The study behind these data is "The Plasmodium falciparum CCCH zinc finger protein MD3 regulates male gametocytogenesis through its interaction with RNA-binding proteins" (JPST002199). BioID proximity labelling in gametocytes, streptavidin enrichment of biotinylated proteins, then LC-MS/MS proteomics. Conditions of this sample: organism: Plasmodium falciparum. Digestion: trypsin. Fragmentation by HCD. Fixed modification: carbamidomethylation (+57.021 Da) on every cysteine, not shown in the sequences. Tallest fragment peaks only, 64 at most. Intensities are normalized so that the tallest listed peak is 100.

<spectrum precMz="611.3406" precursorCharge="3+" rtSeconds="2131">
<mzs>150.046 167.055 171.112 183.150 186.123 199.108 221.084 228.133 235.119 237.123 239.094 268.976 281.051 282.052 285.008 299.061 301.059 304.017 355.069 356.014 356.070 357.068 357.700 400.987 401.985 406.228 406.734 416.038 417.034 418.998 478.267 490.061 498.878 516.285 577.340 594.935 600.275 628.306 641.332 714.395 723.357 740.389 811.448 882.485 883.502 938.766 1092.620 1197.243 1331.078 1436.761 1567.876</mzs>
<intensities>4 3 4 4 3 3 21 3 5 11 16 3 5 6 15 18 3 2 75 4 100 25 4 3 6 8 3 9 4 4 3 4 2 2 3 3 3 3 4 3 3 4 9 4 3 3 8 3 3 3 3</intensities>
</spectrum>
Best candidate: TPTNINVPIAPHVSLMK, probability 0.90
Elemental formula: C82H138N22O23S; Share of listed intensity explained: 14%; Bond coverage: 8 of 16; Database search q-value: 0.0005; Order not shown by the fragments: T1-P2, T3-N6, P8-I9, S14-K17
Identified fragments:
811.448,y7
1092.620,y10
406.228,y7^2+
641.332,b6
882.485,y8
740.389,b7
357.700,y6^2+
171.112,a2
723.357,b7-NH3
714.395,y6
478.267,y4
577.340,y5
199.108,b2